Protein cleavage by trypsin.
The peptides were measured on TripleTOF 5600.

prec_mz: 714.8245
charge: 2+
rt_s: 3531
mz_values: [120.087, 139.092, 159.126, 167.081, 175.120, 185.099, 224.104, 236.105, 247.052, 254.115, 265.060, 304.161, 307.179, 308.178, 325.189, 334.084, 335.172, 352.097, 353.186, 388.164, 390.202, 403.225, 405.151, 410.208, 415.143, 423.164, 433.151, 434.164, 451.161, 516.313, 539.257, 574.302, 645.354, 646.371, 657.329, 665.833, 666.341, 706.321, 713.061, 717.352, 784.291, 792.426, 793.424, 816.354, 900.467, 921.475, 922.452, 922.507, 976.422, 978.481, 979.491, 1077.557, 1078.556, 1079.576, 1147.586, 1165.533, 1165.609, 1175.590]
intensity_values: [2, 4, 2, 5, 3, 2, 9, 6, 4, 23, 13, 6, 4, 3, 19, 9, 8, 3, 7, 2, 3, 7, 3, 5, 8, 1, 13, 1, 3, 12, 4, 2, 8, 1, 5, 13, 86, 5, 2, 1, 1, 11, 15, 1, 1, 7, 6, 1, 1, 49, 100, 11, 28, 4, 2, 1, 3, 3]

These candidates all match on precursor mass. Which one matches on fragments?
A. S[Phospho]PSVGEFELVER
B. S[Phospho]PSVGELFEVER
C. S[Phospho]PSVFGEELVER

Answer: A

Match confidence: 99%
Identified fragments: 175.120 [y1], 304.161 [y2], 403.225 [y3], 516.313 [y4], 645.354 [y5], 792.426 [y6], 921.475 [y7], 978.481 [y8], 1077.557 [y9], 265.060 [b2], 352.097 [b3], 451.161 [b4], 784.291 [b7], 167.081 [b2-H3PO4], 247.052 [b2-H2O], 254.115 [b3-H3PO4], 334.084 [b3-H2O], 353.186 [b4-H3PO4], 433.151 [b4-H2O], 410.208 [b5-H3PO4], 423.164 [a4], 665.833 [p-H3PO4(2+)], 706.321 [p-NH3(2+)], 390.202 [internal-FEL]